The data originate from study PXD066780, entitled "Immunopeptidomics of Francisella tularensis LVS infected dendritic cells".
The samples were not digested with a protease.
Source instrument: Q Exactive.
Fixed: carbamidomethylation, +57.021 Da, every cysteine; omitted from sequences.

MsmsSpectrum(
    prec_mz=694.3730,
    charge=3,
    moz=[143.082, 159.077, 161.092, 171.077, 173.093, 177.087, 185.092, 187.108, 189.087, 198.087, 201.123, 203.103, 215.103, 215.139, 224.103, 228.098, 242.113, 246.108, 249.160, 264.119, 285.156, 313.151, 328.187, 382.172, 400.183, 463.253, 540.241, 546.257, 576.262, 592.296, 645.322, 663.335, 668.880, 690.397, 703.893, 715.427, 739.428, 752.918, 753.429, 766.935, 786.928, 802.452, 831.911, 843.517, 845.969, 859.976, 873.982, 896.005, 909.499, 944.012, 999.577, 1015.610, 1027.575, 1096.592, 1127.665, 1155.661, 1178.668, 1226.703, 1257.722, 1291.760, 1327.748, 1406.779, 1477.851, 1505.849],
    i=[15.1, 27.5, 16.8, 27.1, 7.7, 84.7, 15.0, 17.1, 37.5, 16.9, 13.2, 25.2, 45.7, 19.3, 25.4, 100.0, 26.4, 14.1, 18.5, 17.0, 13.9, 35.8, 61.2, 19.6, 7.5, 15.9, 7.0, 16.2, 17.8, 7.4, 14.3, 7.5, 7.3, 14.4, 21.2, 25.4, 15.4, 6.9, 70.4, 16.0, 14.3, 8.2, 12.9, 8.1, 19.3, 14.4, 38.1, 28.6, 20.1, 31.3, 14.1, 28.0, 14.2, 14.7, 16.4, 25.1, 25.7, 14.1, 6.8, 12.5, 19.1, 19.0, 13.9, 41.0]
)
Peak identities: y2-H2O at 159.077 | y2 at 177.087 | a2 at 187.108 | b2 at 215.103 | internal PSG-H2O at 224.103 | internal PSG at 242.113 | y3-H2O at 246.108 | y3 at 264.119 | internal PSGA at 313.151 | b3 at 328.187 | internal PSGAS at 400.183 | y7 at 576.262 | b5 at 592.296 | b6-H2O at 645.322 | b6 at 663.335 | b13^2+ at 703.893 | b14^2+ at 753.429 | y17-H2O^2+ at 786.928 | b17^2+ at 873.982 | b18^2+ at 909.499 | b19-H2O^2+ at 944.012 | b13 at 1406.779 | a14 at 1477.851 | b14 at 1505.849
Leading candidate: VDLYTAKGLFRAAVPSGASTG
Confidence: 90%
Other contenders: none close
PTMs: none; Error: +0.9 ppm; Matched intensity: 47%; Bond coverage: 9 of 20; Neutral mass: 2080.097 Da; Residues the ladder does not order: V1-D2, Y4-T5, K7-A13, P15-G17, T20-G21